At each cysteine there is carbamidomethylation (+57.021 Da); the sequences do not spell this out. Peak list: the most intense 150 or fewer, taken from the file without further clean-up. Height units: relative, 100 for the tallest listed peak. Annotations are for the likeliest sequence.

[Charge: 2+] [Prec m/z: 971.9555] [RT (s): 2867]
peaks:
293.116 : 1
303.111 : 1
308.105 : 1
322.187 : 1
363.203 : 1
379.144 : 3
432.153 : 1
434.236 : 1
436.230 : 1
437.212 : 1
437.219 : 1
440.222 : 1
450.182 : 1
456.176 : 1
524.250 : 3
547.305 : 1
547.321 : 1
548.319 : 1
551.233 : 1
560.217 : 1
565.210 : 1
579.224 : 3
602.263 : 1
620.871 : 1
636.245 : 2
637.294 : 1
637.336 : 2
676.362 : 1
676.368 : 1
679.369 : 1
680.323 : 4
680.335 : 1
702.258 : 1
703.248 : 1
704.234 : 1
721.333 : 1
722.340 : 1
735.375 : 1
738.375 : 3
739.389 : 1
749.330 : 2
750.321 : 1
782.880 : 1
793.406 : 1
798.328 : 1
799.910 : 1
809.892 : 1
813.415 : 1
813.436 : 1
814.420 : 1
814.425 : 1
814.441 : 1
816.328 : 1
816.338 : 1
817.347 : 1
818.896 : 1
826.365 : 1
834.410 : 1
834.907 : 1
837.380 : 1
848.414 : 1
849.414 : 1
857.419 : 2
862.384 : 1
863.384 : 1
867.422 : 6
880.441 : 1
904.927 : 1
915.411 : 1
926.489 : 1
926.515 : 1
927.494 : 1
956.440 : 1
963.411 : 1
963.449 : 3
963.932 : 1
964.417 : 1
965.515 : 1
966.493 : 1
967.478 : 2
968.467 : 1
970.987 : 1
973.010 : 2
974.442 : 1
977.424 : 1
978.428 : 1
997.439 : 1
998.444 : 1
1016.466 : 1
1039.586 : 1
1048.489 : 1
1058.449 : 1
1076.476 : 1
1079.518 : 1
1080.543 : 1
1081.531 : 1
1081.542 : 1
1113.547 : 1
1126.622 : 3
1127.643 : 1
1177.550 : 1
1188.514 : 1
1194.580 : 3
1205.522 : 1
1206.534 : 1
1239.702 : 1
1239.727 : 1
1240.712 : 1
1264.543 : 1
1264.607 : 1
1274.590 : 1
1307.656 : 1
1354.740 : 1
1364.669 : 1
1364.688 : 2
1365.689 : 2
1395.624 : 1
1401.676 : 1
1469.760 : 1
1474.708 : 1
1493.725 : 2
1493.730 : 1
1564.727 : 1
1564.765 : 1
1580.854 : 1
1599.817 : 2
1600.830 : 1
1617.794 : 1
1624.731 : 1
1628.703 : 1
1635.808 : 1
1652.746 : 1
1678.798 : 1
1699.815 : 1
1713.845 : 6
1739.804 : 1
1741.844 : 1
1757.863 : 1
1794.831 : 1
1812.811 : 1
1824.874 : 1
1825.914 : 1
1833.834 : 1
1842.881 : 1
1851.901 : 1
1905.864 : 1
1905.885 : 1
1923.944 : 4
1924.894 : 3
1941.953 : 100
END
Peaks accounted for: 867.422 -> y7+, 1194.580 -> y10+, 379.144 -> b3+, 738.375 -> y6+, 579.224 -> b5+, 524.250 -> y4+, 963.449 -> prec-NH3++, 637.336 -> y5+, 1364.688 -> y12+, 749.330 -> b7+, 1365.689 -> y12+ isotope, 636.245 -> b6+, 1493.725 -> y13+, 1076.476 -> b10+, 322.187 -> y2+, 450.182 -> b4+, 1635.808 -> y15+, 308.105 -> b2+, 966.493 -> y8+, 1617.794 -> y15-H2O+, 551.233 -> a5+, 1307.656 -> y11+, 977.424 -> b9+, 1564.765 -> y14+, 721.333 -> a7+, 432.153 -> internal CAAE, 303.111 -> internal CAA, 978.428 -> b9+ isotope, 1080.543 -> y9+, 437.212 -> y3+, 722.340 -> a7+ isotope, 1081.542 -> y9+ isotope, 1205.522 -> b11+, 1206.534 -> b11+ isotope, 1048.489 -> a10+, 782.880 -> y14++, 1188.514 -> b11-NH3+, 1177.550 -> y10-NH3+, 809.892 -> y15-NH3++
Proposed peptides: {"FCAAEGLNNVETLSDFR": "99%"}
PTMs: only the fixed ones; Error: +3.8 ppm; Share of listed intensity explained: 22%; Protein match: Thiol peroxidase (tpx, A0A3M7LAJ6); Residues: 94-110; Measured neutral mass: 1941.896 Da

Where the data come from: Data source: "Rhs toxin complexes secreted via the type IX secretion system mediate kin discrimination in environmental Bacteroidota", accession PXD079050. The sample was prepared from Chryseobacterium nematophagum. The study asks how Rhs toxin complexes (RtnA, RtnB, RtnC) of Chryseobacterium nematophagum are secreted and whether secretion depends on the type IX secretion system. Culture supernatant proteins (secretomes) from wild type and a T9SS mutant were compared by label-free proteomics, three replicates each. Conditions of this sample: material: culture supernatant (secreted proteins); time: overnight culture; extract: TCA precipitation. Protease: trypsin. The experiment used timsTOF HT as its mass spectrometer.